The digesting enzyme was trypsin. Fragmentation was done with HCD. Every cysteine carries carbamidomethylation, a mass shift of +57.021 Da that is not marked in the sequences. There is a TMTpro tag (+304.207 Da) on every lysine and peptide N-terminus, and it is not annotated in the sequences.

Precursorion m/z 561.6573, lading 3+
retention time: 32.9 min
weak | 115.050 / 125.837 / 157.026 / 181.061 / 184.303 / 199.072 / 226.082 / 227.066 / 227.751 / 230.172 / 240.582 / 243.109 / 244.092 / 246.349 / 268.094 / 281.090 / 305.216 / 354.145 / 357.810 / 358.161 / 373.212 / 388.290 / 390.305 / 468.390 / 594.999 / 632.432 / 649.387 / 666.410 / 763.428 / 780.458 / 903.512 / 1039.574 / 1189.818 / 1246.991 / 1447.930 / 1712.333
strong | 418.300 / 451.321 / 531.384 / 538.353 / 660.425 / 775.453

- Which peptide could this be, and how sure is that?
  IIEDQNQSK (prob. 99%)

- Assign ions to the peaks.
  243.109 int QN
244.092 int DQ
305.216 intact tag
358.161 int IED
390.305 a1+
418.300 b1+
451.321 y1+
531.384 b2+
538.353 y2+
632.432 a3+
649.387 y3-NH3+
660.425 b3+
666.410 y3+
763.428 y4-NH3+
775.453 b4+
780.458 y4+
903.512 b5+

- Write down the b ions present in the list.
  b1, b2, b3, b4 and b5.